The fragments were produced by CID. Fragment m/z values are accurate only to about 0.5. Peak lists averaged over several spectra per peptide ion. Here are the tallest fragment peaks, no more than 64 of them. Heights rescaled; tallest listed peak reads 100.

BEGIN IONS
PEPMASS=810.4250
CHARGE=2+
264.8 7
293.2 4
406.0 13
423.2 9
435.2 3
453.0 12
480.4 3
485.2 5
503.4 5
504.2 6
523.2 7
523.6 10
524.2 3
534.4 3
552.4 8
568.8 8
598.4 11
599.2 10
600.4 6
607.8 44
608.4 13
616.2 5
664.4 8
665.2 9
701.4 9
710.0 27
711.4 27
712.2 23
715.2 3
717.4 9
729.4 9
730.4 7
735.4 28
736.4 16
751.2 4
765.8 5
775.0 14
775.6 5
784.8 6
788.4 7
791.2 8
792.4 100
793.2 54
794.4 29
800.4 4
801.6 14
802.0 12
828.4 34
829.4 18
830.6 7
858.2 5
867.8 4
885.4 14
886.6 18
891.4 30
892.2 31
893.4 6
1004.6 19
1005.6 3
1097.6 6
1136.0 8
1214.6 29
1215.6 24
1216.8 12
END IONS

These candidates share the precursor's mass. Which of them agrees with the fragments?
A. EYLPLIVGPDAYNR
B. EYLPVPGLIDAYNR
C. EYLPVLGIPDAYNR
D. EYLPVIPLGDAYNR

Answer: A

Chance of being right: 99%
Annotated peaks: {"b2": 293.2, "b3": 406.0, "y3-NH3": 435.2, "b4-H2O": 485.2, "y4": 523.2, "b5-H2O": 598.4, "y11(2+)": 607.8, "b5": 616.2, "y12(2+)": 664.4, "a6": 701.4, "b6-H2O": 711.4, "b6": 729.4, "y6": 735.4, "y6 isotope": 736.4, "y7": 792.4, "a7": 800.4, "parent-H2O(2+)": 801.6, "b7": 828.4, "b7 isotope": 829.4, "b8": 885.4, "y8": 891.4, "y9": 1004.6, "y9 isotope": 1005.6, "b10": 1097.6, "y11": 1214.6, "y11 isotope": 1215.6}